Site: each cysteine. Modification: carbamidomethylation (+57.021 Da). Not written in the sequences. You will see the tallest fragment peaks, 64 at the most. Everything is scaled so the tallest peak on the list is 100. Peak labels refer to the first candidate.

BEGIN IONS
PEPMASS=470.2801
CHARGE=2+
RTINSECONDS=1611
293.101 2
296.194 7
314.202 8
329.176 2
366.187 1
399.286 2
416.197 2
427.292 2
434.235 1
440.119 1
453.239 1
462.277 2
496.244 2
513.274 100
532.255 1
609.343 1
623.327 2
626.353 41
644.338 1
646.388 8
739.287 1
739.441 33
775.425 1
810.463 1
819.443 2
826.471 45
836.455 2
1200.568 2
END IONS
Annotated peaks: b3-H2O (296.194) | b3 (314.202) | b4 (427.292) | y5-NH3 (496.244) | y5 (513.274) | y6-NH3 (609.343) | y6 (626.353) | y7 (739.441) | y8 (826.471)
Sequences that fit:
1) LSLLPSGPR	very high, 99%
Modified residues: none; Explained intensity: 87%; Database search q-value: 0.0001; Protein: Uncharacterized protein (PDIGIT_LOCUS10680, A0A9W4XXD6); Location: 237-245; Protein's organism: Periconia digitata; Measured neutral mass: 938.546 Da

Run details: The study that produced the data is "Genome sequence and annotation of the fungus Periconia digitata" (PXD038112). Derived from Periconia digitata. Sample details: strain: Y3 (CNCM I-4278); material: mycelium. The sample was digested using trypsin. Mass spectrometer used: timsTOF Pro.